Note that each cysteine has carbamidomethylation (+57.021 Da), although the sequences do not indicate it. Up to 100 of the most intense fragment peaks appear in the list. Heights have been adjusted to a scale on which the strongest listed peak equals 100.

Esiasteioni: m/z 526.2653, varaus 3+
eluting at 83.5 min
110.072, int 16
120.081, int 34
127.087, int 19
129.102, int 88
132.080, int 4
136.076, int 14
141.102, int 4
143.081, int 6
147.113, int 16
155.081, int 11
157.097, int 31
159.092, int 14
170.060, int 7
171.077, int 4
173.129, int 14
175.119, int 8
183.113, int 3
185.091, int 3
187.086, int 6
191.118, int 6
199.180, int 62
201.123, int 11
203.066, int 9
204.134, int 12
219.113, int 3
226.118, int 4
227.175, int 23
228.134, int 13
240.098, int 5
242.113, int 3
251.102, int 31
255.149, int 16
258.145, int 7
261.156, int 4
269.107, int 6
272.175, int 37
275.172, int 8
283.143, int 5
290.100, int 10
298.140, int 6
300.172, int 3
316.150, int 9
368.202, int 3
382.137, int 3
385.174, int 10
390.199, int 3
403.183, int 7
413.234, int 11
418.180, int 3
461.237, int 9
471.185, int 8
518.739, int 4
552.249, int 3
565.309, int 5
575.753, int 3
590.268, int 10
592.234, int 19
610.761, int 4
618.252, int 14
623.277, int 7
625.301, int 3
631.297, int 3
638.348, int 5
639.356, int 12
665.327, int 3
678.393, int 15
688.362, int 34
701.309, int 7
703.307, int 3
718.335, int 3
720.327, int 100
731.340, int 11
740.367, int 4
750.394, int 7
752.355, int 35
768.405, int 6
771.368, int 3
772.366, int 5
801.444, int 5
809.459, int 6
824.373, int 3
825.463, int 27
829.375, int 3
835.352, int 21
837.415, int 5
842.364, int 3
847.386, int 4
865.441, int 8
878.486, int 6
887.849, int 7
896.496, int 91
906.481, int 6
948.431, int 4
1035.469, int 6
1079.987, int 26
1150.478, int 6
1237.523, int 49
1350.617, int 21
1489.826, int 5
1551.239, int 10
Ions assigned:
147.113 → y1
623.277 → y4
720.327 → y5
835.352 → y6
418.180 → y6 2+
948.431 → y7
1035.469 → y8
1150.478 → y9
575.753 → y9 2+
1237.523 → y10
1350.617 → y11
227.175 → b2
129.102 → y1-H2O
703.307 → y5-NH3
610.761 → y10-NH3 2+
199.180 → a2
290.100 → internal SDS
298.140 → internal ISD-H2O
316.150 → internal ISD
403.183 → internal ISDS
Rank 1: ILISDSLDPCCRK - 99%
Modified residues: only the fixed ones; Elemental formula: C65H113N19O22S2; Calculated mass: 1575.7749 Da; Mass error: -0.5 ppm; Explained intensity: 34%; Cleavages seen: 9 of 12; Protein match: D-3-phosphoglycerate dehydrogenase (Phgdh, O08651); Protein positions: 9-21; Observed mass: 1575.774 Da
Likely co-fragmented peptide: HMMAFIEQEANEK/3 at m/z 526.57, with b2 269.107, y3 390.199, y4 461.237, b4 471.185, b5 618.252, y6 718.335, b6 731.340

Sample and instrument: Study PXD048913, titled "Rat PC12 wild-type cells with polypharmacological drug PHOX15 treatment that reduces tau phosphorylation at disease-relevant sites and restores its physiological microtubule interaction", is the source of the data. The sample was sourced from Rattus norvegicus. The peptides result from digestion with trypsin. For these measurements the instrument was Q Exactive.